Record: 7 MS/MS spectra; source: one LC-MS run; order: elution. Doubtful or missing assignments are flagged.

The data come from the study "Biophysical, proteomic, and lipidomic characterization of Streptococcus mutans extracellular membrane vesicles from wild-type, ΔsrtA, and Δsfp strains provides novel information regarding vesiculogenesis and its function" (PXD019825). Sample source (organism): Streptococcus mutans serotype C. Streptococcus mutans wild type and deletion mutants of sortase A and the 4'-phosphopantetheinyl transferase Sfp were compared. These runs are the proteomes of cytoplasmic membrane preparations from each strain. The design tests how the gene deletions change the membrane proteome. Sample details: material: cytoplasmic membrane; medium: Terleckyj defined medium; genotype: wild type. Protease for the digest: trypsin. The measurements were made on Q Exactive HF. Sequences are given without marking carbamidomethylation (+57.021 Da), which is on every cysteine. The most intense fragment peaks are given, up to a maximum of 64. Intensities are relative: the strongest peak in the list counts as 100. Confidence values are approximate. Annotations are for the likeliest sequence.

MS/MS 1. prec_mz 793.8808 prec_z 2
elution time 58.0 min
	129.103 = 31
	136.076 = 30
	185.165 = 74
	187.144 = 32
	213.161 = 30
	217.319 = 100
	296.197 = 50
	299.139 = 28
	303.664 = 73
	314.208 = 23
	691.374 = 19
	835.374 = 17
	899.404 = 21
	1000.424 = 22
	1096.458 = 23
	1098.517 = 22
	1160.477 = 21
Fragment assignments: 899.404 = y9 | 1160.477 = y11 +CT | 213.161 = b2 +VI | 314.208 = b3 +T | 129.103 = y1-H2O | 296.197 = b3-H2O | 185.165 = a2
ID: VITLCTGDM(ox)GFSAAK
ID confidence: probable, 90%
Elemental formula: C67H111N17O23S2; Cleavages seen: 4 of 14; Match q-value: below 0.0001; Protein: Serine--tRNA ligase (serS, Q8DSB7); Protein positions: 318-332

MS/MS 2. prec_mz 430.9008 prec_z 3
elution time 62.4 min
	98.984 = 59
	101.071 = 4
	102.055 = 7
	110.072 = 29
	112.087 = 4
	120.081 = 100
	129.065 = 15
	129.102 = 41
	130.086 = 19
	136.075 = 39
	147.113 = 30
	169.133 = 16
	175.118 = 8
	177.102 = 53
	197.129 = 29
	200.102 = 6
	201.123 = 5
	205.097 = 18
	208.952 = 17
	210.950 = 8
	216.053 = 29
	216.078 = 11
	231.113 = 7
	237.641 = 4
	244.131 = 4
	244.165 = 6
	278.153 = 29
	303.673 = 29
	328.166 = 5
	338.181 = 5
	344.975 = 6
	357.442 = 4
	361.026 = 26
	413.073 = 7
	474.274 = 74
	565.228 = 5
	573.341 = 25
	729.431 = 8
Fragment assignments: 147.113 = y1 +K | 278.153 = y2 +M | 474.274 = y4 +PV | 237.641 = y4++ | 573.341 = y5 +V | 729.431 = y7 +GV | 205.097 = b2 +GF | 129.102 = y1-H2O | 130.086 = y1-NH3 | 177.102 = a2 | 101.071 = int(AG-CO) | 129.065 = int(AG) | 169.133 = int(VP-CO) | 197.129 = int(VP) | 200.102 = int(AGA) | 244.131 = int(SGV) | 328.166 = int(PVM) | 120.081 = imm. F
ID: GFAGAASGVVPVMK
ID confidence: probable, 90%
Elemental formula: C58H95N15O16S; Cleavages seen: 6 of 13; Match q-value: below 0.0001; Protein: Ribonucleoside-diphosphate reductase (nrdE, A0AAX1K5T3); Protein positions: 217-230

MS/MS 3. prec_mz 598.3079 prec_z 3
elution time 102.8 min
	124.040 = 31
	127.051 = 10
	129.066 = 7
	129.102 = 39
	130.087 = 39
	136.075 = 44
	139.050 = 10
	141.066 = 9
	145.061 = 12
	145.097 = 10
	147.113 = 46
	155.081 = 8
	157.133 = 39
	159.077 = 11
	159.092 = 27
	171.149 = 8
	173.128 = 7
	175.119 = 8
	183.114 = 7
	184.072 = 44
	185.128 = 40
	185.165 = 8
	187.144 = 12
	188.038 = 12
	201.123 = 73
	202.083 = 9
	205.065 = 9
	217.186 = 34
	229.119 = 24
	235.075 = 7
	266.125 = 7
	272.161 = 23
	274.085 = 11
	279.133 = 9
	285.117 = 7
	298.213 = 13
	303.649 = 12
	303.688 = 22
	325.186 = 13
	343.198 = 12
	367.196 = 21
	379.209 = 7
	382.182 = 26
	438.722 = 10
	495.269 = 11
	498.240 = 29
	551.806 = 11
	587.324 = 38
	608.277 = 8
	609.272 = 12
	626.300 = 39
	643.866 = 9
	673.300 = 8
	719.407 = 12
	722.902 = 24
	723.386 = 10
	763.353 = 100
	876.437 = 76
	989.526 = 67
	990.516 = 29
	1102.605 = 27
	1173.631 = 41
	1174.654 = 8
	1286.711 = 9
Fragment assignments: 147.113 = y1 +K | 367.196 = y3 +GY | 498.240 = y4 +M | 626.300 = y5 +Q | 763.353 = y6 +H | 382.182 = y6++ | 876.437 = y7 +L | 438.722 = y7++ | 989.526 = y8 +L | 495.269 = y8++ | 1102.605 = y9 +L | 551.806 = y9++ | 587.324 = y10++ +A | 643.866 = y11++ +L | 722.902 = y13++ +SA | 145.061 = b2 +GS | 202.083 = b3 +G | 129.102 = y1-H2O | 130.087 = y1-NH3 | 609.272 = y5-NH3 | 127.051 = b2-H2O | 184.072 = b3-H2O | 285.117 = b4-CH4SO | 673.300 = b8-H2O | 141.066 = int(SA-H2O) | 157.133 = int(AL-CO) | 159.077 = int(SA) | 185.128 = int(AL) | 205.065 = int(GM(ox)) | 235.075 = int(M(ox)S) | 266.125 = int(HQ) | 272.161 = int(SAL) | 298.213 = int(LAL) | 343.198 = int(SALA) | 379.209 = int(LHQ) | 136.075 = imm. Y
ID: GSGM(ox)SALALLLHQMGYK
ID confidence: secure, 99%
Elemental formula: C78H129N21O23S2; Cleavages seen: 13 of 16; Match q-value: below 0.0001; Protein: UDP-N-acetylmuramate--L-alanine ligase (murC, Q8DSP4); Protein positions: 21-37

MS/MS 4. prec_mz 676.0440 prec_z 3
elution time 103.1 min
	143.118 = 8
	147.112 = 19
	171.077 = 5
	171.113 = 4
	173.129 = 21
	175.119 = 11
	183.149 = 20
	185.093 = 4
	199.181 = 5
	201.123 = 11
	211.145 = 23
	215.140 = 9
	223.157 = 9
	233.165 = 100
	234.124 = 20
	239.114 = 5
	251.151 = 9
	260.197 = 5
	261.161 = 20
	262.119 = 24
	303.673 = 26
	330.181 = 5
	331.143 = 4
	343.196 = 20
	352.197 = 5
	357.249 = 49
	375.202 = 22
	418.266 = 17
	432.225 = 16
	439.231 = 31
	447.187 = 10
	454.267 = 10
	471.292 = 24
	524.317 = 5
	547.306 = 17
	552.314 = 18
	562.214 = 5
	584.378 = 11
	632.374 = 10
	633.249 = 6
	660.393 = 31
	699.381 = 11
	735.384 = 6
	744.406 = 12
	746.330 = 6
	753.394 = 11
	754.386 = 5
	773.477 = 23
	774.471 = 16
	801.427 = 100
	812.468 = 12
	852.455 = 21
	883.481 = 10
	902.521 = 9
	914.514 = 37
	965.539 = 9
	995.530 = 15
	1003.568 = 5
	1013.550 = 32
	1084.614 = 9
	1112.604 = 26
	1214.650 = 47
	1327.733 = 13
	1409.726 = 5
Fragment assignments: 147.112 = y1 +K | 260.197 = y2 +I | 357.249 = y3 +P | 471.292 = y4 +N | 584.378 = y5 +I | 744.406 = y6 +C | 801.427 = y7 +G | 914.514 = y8 +L | 1214.650 = y11 +SNV | 1327.733 = y12 +I | 883.481 = y16++ | 261.161 = b2 +FI | 699.381 = b6 | 812.468 = b7 +I | 1013.550 = b9 +SN | 1112.604 = b10 +V | 454.267 = y4-NH3 | 330.181 = b3-H2O | 995.530 = b9-H2O | 233.165 = a2 | 1084.614 = a10 | 143.118 = int(LG-CO) | 171.113 = int(LG) | 173.129 = int(IS-CO) | 183.149 = int(PI-CO) | 201.123 = int(IS) | 211.145 = int(PI) | 215.140 = int(LT) | 223.157 = int(HI-CO) | 239.114 = int(TH) | 251.151 = int(HI) | 331.143 = int(LGC) | 352.197 = int(LTH) | 439.231 = int(SLTH)
ID: FISLTHISNVLGCINPIK
ID confidence: secure, 99%
Elemental formula: C92H152N24O25S; Cleavages seen: 12 of 17; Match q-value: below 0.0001; Protein: Cysteine desulfurase (IGS65_006575, A0AAX1K0X7); Protein positions: 165-182
Probably co-isolated: APSFDDLSTSTEILETGIK, charge 3, m/z 675.34; its peaks: 418.266 = y4 | 547.306 = y5 | 633.249 = b6 | 660.393 = y6 | 746.330 = b7 | 773.477 = y7 | 902.521 = y8 | 1003.568 = y9

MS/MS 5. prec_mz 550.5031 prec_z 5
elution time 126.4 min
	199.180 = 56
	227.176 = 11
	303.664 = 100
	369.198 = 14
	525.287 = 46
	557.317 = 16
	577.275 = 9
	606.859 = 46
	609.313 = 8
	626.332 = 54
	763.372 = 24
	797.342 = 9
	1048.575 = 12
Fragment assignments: 369.198 = y3 +GHR | 525.287 = y5 +GV | 626.332 = y6 +T | 227.176 = b2 +IL | 609.313 = y6-NH3 | 199.180 = a2
ID: ILLDDLIHLDIIKSYDEITGVGHR
ID confidence: uncertain, 60%

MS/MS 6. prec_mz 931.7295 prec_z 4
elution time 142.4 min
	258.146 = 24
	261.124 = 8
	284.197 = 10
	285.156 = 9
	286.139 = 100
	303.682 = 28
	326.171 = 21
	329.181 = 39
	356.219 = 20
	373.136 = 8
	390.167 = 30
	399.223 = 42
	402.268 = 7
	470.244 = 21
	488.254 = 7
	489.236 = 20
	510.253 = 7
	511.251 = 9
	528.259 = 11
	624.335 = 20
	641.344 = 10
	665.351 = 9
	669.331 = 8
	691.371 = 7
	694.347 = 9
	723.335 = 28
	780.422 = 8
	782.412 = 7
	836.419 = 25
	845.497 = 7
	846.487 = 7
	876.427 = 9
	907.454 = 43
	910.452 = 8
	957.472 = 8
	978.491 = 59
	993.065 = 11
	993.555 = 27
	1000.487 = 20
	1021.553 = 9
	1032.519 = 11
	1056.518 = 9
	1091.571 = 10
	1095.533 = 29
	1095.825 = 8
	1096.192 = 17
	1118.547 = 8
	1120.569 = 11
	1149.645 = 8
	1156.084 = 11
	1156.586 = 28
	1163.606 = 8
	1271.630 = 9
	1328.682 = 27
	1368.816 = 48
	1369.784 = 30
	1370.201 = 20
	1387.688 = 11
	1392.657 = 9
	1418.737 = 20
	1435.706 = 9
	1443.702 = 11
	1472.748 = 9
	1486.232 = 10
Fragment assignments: 511.251 = y4 | 624.335 = y5 +L | 780.422 = y7 +GV | 1118.547 = y10 +SHN | 1328.682 = y12 +PL | 1443.702 = y13 +D | 1120.569 = y19++ | 1156.084 = y20++ +A | 286.139 = b3 +DGL | 399.223 = b4 +I | 641.344 = b6 +LE | 1472.748 = b26++ | 258.146 = a3 | 284.197 = int(GLI) | 326.171 = int(DPL) | 356.219 = int(ILE) | 1156.586 = y20++ iso1
ID: DGLILELTMAENLALQTYYKDPLSHNGVLNYSK
ID confidence: probable, 90%
Elemental formula: C167H263N41O53S; Cleavages seen: 11 of 32; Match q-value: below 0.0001; Protein: ABC transporter ATP-binding protein (IGS65_002670, A0AAX1K4I4); Protein positions: 345-377
Probably co-isolated: SIMGVMSLGVGQGADVTITAEGADADDAIAAINETMTK, charge 4, m/z 931.70; its peaks: 488.254 = b5 | 723.335 = y6 | 836.419 = y7 | 876.427 = b9 | 907.454 = y8 | 978.491 = y9 | 1032.519 = b11 | 1091.571 = y10 | 1392.657 = y13

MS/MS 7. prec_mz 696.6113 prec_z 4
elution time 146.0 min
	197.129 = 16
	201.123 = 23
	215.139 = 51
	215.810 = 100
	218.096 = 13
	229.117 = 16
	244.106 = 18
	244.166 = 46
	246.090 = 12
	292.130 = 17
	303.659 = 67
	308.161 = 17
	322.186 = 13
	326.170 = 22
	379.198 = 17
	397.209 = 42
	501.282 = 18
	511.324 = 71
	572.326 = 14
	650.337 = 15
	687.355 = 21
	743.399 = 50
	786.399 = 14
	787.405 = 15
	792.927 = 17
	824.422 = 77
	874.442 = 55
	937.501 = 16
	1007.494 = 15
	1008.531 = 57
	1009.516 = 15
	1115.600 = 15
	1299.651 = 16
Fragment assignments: 322.186 = y2 +RF | 572.326 = y4 +HI | 687.355 = y5 +D | 824.422 = y6 +H | 937.501 = y7 +I | 1008.531 = y8 +A | 1299.651 = y10 +YQ | 650.337 = y10++ | 326.170 = b3-H2O | 397.209 = b4-H2O | 215.139 = a2
ID: ELTAIGWALDIDSVYQAIHDHIRF
ID confidence: probable, 90%
Elemental formula: C128H191N33O37; Cleavages seen: 7 of 23; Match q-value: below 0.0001; Protein: ATP phosphoribosyltransferase regulatory subunit (hisZ, Q8DTQ5); Protein positions: 297-320